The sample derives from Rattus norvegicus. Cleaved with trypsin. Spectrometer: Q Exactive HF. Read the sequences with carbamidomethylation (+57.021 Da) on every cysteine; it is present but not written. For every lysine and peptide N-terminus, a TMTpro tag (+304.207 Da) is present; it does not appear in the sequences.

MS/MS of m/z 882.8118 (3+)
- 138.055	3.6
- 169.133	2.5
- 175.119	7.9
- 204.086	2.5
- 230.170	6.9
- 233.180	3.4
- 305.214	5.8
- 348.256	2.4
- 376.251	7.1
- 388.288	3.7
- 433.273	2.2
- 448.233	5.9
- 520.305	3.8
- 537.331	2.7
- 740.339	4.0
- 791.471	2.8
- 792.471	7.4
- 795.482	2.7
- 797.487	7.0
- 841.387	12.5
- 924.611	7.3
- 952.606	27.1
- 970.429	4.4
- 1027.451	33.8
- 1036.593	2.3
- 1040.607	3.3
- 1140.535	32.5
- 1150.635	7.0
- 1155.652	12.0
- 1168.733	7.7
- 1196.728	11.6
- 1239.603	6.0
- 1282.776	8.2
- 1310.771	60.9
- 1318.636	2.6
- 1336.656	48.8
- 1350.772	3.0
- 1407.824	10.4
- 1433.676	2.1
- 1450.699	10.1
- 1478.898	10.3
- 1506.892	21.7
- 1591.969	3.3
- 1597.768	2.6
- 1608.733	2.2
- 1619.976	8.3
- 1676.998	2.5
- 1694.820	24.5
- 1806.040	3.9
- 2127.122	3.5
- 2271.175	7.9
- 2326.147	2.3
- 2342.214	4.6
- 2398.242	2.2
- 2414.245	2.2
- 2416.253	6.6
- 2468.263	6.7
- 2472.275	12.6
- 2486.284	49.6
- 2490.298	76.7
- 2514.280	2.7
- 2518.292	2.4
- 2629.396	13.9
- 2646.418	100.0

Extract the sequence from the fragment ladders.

The precursor sits at m/z 882.8118 with charge 3+, so the neutral mass is 2645.414 Da.

Reading the y ions from the C-terminus, with water plus a proton (19.018) as the start:
y1 175.119: +156.101 = R
y3 448.233: +273.114 = a gap consistent with C(+57.02) + L/I, or S + W
y5 740.339: +292.106 = a gap consistent with E + Y
y6 841.387: +101.048 = T
y7 970.429: +129.042 = E
y8 1027.451: +57.022 = G
y9 1140.535: +113.084 = L/I
y10 1239.603: +99.068 = V
y11 1336.656: +97.053 = P
y12 1450.699: +114.043 = N
y13 1597.768: +147.069 = F
y14 1694.820: +97.052 = P
y15 2127.122: +432.302 = K(+304.21)
y17 2271.175: +144.053 = a gap consistent with G + S
Last y ion to MH+: 375.25 = A with the terminal +304.21

b ladder from the N-terminus, baseline proton = 1.007:
b1 376.251: +375.244 = A with the terminal +304.21
b2 433.273: +57.022 = G
b3 520.305: +87.032 = S
b4 952.606: +432.301 = K(+304.21)
b6 1196.728: +244.122 = a gap consistent with F + P, or L/I + M
b7 1310.771: +114.043 = N
b8 1407.824: +97.053 = P
b9 1506.892: +99.068 = V
b10 1619.976: +113.084 = L/I
b11 1676.998: +57.022 = G
b12 1806.040: +129.042 = E

Combined: AGSKPFNPVLGET{292.106}{273.114}R. These steps give only the mass of each gap. L stands for leucine or isoleucine, which have the same mass.

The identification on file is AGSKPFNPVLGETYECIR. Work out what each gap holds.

Gap 292.106 -> YE (292.106)
Gap 273.114 -> C[Carbamidomethyl]I (273.115)
Peptide mass: 2645.413 Da (calculated).

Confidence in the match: 99%
Fragment matches: y1 at 175.119 | intact tag at 305.214 | a1 at 348.256 | b1 at 376.251 | b2 at 433.273 | y3 at 448.233 | b3 at 520.305 | y5 at 740.339 | int(KPFN) at 791.471 | y6 at 841.387 | a4 at 924.611 | b4 at 952.606 | y7 at 970.429 | y8 at 1027.451 | y9 at 1140.535 | a6 at 1168.733 | b6 at 1196.728 | y10 at 1239.603 | a7 at 1282.776 | b7 at 1310.771 | y11-18 at 1318.636 | y11 at 1336.656 | b8 at 1407.824 | y12-17 at 1433.676 | y12 at 1450.699 | a9 at 1478.898 | b9 at 1506.892 | y13 at 1597.768 | b10 at 1619.976 | b11 at 1676.998 | y14 at 1694.820 | b12 at 1806.040 | y15 at 2127.122 | y17 at 2271.175 | b16-17 at 2342.214 | precursor at 2646.418